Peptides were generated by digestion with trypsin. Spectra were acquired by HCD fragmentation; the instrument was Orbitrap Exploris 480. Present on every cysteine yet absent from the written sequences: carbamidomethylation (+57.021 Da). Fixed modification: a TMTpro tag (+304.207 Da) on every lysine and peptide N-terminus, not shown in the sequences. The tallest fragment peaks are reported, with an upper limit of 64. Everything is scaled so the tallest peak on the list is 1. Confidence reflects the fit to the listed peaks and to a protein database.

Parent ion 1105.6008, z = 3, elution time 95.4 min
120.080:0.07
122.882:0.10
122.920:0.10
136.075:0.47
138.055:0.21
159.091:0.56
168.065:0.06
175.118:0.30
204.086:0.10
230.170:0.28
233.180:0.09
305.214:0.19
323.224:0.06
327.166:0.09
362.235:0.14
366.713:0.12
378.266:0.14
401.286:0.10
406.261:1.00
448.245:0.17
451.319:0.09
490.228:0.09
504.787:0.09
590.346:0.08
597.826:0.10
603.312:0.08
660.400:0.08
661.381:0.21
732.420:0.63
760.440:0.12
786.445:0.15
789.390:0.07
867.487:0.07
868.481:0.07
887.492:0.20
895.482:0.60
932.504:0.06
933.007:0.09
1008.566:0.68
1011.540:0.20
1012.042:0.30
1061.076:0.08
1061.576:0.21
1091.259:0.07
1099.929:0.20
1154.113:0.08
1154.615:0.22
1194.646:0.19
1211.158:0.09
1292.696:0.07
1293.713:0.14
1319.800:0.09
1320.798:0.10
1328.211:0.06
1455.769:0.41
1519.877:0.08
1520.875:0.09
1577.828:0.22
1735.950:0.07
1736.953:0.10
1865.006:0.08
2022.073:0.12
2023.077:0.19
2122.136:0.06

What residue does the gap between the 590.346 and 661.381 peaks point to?
A gap of 71.035 fits alanine (A), residue mass 71.037.

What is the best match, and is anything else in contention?
TPSAAYLWVGTGASEAEKTGAQELLR
Assignment confidence: 99%

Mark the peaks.
136.075 [imm(Y)] | 159.091 [imm(W)] | 175.118 [y1] | 305.214 [tag ion] | 327.166 [PSAA internal] | 378.266 [a1] | 401.286 [y3] | 406.261 [b1] | 490.228 [PSAAY internal] | 590.346 [b3] | 603.312 [PSAAYL internal] | 660.400 [y9^2] | 661.381 [b4] | 732.420 [b5] | 760.440 [y11^2] | 786.445 [y7] | 867.487 [a6] | 868.481 [y13^2] | 887.492 [y8] | 895.482 [b6] | 932.504 [y15^2] | 933.007 [y15^2 isotope] | 1008.566 [b7] | 1011.540 [y17^2] | 1012.042 [y17^2 isotope] | 1061.076 [y18^2] | 1099.929 [precursor-17^3] | 1154.113 [y19^2] | 1194.646 [b8] | 1293.713 [b9] | 1319.800 [y9] | 1320.798 [y9 isotope] | 1519.877 [y11] | 1520.875 [y11 isotope] | 1735.950 [y13] | 1736.953 [y13 isotope] | 2022.073 [y17] | 2023.077 [y17 isotope]

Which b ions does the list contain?
b1, b3, b4, b5, b6, b7, b8 and b9.